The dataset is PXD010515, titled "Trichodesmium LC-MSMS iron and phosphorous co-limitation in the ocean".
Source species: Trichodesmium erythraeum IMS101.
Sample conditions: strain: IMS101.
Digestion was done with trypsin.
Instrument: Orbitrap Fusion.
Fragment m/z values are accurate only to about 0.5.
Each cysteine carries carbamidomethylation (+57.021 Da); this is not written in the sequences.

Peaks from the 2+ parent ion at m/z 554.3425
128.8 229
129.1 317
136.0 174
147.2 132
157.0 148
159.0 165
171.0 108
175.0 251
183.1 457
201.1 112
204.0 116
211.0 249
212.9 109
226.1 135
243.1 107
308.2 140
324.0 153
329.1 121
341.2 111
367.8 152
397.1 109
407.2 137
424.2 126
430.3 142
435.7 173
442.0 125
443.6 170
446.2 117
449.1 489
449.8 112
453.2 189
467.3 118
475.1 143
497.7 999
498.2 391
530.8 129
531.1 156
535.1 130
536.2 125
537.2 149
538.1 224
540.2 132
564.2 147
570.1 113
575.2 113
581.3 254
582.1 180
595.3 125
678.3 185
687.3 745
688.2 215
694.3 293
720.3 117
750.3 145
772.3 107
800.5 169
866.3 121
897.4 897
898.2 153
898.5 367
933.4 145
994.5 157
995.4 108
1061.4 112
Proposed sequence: IPPILQELGK, probability 0.99
Modified residues: none | Chemical formula: C52H90N12O14 | Explained intensity: 41% | Backbone bonds with an ion: 7 of 9 | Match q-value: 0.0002 | Neutral mass: 1106.670 Da | Residues whose order the peaks leave open: L5-Q6, E7-L8
Ions assigned:
129.1  y1-18
147.2  y1
183.1  a2
204.0  y2
211.0  b2
308.2  b3
446.2  y4
449.1  y8^2+
497.7  y9^2+
687.3  y6
688.2  y6 isotope
800.5  y7
897.4  y8
994.5  y9
995.4  y9 isotope